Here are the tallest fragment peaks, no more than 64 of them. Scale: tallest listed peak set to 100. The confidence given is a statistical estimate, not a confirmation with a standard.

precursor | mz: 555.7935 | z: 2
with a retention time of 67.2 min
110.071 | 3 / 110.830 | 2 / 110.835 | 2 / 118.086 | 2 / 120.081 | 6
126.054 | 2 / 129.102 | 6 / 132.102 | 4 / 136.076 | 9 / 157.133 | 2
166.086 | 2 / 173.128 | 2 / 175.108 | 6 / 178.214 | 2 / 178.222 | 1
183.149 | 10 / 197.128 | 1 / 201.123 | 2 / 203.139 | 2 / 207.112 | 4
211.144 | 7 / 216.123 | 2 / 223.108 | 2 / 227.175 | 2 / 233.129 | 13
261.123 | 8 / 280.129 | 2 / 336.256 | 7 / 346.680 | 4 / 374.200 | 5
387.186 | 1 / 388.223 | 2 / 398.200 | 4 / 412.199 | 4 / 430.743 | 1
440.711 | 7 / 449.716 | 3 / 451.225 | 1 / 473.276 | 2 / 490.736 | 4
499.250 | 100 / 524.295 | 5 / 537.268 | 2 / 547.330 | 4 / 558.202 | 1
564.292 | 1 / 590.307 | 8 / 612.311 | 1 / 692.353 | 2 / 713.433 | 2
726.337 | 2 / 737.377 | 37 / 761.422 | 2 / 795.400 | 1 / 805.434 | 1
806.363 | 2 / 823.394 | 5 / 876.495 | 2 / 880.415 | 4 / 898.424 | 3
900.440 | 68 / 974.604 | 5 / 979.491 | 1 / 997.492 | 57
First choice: IPYFRQMGV, 0.99
Elemental formula: C52H79N13O12S; Monoisotopic mass: 1109.5692 Da; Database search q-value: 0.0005; Protein: Phosphoglucomutase-like protein 5 (PGM5, Q15124); Protein positions: 325-333; Taxon: Homo sapiens; Observed mass: 1109.572 Da
Fragment assignments:
110.071 | 3 "?" / 110.830 | 2 "?" / 110.835 | 2 "?" / 118.086 | 2 "y1" / 120.081 | 6 "Imm-F"
126.054 | 2 "?" / 129.102 | 6 "?" / 132.102 | 4 "?" / 136.076 | 9 "Imm-Y" / 157.133 | 2 "?"
166.086 | 2 "?" / 173.128 | 2 "?" / 175.108 | 6 "y2" / 178.214 | 2 "?" / 178.222 | 1 "?"
183.149 | 10 "a2" / 197.128 | 1 "?" / 201.123 | 2 "?" / 203.139 | 2 "?" / 207.112 | 4 "?"
211.144 | 7 "b2" / 216.123 | 2 "?" / 223.108 | 2 "?" / 227.175 | 2 "?" / 233.129 | 13 "PY-CO internal"
261.123 | 8 "PY internal" / 280.129 | 2 "?" / 336.256 | 7 "?" / 346.680 | 4 "?" / 374.200 | 5 "?"
387.186 | 1 "?" / 388.223 | 2 "?" / 398.200 | 4 "?" / 412.199 | 4 "?" / 430.743 | 1 "?"
440.711 | 7 "?" / 449.716 | 3 "?" / 451.225 | 1 "?" / 473.276 | 2 "?" / 490.736 | 4 "y8-NH3 2+"
499.250 | 100 "y8 2+" / 524.295 | 5 "?" / 537.268 | 2 "?" / 547.330 | 4 "?" / 558.202 | 1 "?"
564.292 | 1 "PYFR internal" / 590.307 | 8 "y5" / 612.311 | 1 "?" / 692.353 | 2 "PYFRQ internal" / 713.433 | 2 "?"
726.337 | 2 "?" / 737.377 | 37 "y6" / 761.422 | 2 "?" / 795.400 | 1 "?" / 805.434 | 1 "b6"
806.363 | 2 "?" / 823.394 | 5 "PYFRQM internal" / 876.495 | 2 "?" / 880.415 | 4 "?" / 898.424 | 3 "?"
900.440 | 68 "y7" / 974.604 | 5 "?" / 979.491 | 1 "?" / 997.492 | 57 "y8"

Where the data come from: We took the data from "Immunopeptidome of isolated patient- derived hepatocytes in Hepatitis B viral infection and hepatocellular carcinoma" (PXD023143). Source organism: Homo sapiens. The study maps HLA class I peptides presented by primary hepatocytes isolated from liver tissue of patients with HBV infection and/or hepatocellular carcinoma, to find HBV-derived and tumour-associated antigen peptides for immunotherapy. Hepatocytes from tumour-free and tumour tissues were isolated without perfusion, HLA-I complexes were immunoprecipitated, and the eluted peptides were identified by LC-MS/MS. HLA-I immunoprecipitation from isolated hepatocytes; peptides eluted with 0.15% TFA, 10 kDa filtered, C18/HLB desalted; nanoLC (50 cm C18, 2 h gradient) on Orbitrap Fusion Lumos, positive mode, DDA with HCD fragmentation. No protease digestion was performed before the peptides were measured. MS2 spectra: HCD, acquired on Orbitrap Fusion Lumos.